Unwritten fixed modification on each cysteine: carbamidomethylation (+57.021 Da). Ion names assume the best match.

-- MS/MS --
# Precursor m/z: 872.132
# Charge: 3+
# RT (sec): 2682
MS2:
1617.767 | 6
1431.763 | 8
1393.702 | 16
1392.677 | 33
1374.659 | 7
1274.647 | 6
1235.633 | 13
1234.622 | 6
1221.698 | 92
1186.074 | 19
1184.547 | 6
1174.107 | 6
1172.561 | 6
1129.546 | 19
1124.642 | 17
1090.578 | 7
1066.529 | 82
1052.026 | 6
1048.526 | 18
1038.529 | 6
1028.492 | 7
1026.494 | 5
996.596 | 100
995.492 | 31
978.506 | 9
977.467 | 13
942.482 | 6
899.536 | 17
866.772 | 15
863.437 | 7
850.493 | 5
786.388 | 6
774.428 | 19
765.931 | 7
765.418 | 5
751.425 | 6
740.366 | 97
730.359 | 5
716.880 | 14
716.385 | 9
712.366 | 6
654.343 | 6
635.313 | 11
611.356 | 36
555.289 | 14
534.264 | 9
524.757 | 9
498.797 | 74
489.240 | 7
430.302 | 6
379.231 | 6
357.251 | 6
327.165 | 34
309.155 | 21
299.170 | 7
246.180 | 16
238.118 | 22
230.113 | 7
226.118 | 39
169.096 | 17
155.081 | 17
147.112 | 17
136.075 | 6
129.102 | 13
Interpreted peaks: y1 (147.112) | y2 (246.180) | y4 (430.302) | y9 (899.536) | y10 (996.596) | y10^2 (498.797) | y12 (1124.642) | y13 (1221.698) | y13^2 (611.356) | y17^2 (774.428) | y1-H2O (129.102) | y17-H2O^2 (765.418) | y17-NH3^2 (765.931) | internal PAG (226.118) | internal ATG (230.113) | internal PGTA (327.165) | internal APPL (379.231)
First choice: [+42.0106]-GAAAAATGQPGTAPAGTPGAPPLAGMAIVK - high, 90%
Calculated mass: 2613.3585 Da
Bonds covered: 8 of 29
Protein match: Transcription intermediary factor 1-beta (TRIM28, Q13263)
Protein positions: 525-554

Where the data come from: Sample: Homo sapiens. Enzyme: trypsin. Tandem mass spectra were obtained by HCD.